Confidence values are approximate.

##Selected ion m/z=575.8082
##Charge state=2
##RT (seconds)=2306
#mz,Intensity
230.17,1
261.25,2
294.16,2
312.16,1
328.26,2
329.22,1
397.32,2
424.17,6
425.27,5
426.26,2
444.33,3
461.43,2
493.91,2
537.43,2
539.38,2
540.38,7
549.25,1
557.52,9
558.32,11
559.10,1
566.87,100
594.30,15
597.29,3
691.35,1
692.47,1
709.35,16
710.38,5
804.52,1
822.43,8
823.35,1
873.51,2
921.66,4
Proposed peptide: QTVLDGLYGGK
Conf.: 99%
Other contenders: nothing close
Modifications: none; Chemical formula: C51H83N13O17; Calculated mass: 1149.6030 Da; Precursor error: -1.0 ppm; Backbone bonds with an ion: 4 of 10; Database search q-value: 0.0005; Protein's organism: Bacillus subtilis; Observed mass: 1149.602 Da; Residues whose order the peaks leave open: Q1-T2, G6-K11
Assignments: y9++ (461.43), b5-H2O+ (539.38), b5-NH3+ (540.38), b5+ (557.52), p-H2O++ (566.87), y6+ (594.30), b6-NH3+ (597.29), y7+ (709.35), y8+ (822.43), y8+ iso1 (823.35), y9+ (921.66)

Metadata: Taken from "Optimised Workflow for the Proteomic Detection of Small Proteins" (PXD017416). Derived from Bacillus subtilis subsp. subtilis str. 168. Conditions of this sample: strain: 168 trp+; material: cells (intracellular proteins); extract: Lys-C digest; method: LTQ Orbitrap Elite, CID. The method of fragmentation was CID. MS2 resolution: low (0.5 m/z tolerance).